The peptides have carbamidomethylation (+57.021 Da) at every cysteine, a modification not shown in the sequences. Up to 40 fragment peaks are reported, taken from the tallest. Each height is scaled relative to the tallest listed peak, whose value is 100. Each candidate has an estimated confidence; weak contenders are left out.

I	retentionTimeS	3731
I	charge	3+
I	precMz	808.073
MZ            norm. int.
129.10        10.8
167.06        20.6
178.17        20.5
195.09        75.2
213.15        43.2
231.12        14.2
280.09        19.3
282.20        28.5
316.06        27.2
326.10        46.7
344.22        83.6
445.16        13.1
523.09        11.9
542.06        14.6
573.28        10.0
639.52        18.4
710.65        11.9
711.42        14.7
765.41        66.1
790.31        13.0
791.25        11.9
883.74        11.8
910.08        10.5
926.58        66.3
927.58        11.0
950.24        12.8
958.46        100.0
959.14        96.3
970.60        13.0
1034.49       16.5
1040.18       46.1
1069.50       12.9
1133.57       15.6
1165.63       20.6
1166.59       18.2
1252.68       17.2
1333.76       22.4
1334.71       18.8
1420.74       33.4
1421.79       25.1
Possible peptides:
1. [Acetyl]-STLYPSLEDLKVDQAM[Oxidation]QAQAR | 0.90
PTMs: acetylation on the N-terminus and oxidation on M16
Formula: C103H168N28O37S
Calculated mass: 2421.1846 Da
Matched intensity: 42%
Cleavages seen: 9 of 20
Measured neutral mass: 2421.197 Da
Assignments:
b2-H2O	213.15
b2	231.12
b3-H2O	326.10
b3	344.22
y4	445.16
y5	573.28
y17+++	639.52
y20+++	765.41
y16++	910.08
y17++	958.46
y9	1034.49
y18++	1040.18
y10	1133.57

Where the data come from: Sample: Sus scrofa domesticus. The study asks which proteins in seminal plasma extracellular vesicles relate to sperm motility in boars. Eight Duroc boars were split into high and low sperm motility groups (four each), and vesicle proteomes were compared by label-free LC-MS/MS alongside whole-transcriptome sequencing. The sample: strain: Duroc; material: seminal plasma extracellular vesicles; method: nano-LC C18, Orbitrap Fusion Lumos, positive mode, data-dependent acquisition. The protease here was trypsin. Frag. method: HCD. Fragment masses are of low resolution, good to about 0.5 m/z.